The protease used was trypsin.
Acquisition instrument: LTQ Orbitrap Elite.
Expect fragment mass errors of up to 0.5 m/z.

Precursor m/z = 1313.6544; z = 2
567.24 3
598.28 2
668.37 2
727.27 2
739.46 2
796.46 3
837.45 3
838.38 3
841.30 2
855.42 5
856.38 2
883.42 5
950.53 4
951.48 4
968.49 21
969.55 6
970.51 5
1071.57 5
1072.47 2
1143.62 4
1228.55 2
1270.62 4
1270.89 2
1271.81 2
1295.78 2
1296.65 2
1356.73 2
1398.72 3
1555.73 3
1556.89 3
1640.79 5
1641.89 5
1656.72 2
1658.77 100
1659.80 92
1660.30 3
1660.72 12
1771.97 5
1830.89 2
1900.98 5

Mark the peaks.
567.24: y_5
668.37: y_6
739.46: y_7
796.46: y_8
883.42: y_9
970.51: y_10
1071.57: y_11
1270.62: y_13
1398.72: y_14
1658.77: y_16
1771.97: y_17
1900.98: y_18
598.28: b_6
855.42: b_8
968.49: b_9
1356.73: b_12
1555.73: b_14
1656.72: b_15
1830.89: b_17
1640.79: y_16-H2O
837.45: b_8-H2O
838.38: b_8-NH3
950.53: b_9-H2O
856.38: b_8 13C
969.55: b_9 13C
1072.47: y_11 13C
1556.89: b_14 13C
1641.89: y_16-H2O 13C
1659.80: y_16 13C

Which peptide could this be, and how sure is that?
* AVIEQGQEIPYQQATSSGATSVSFK [confident]

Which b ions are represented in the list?
b6, b8, b9, b12, b14, b15 and b17.

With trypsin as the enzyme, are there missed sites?
There are none.

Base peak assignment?
The peak at m/z 1658.77 is the ion y_16, which here means the last 16 residues (PYQQATSSGATSVSFK), charge 1+.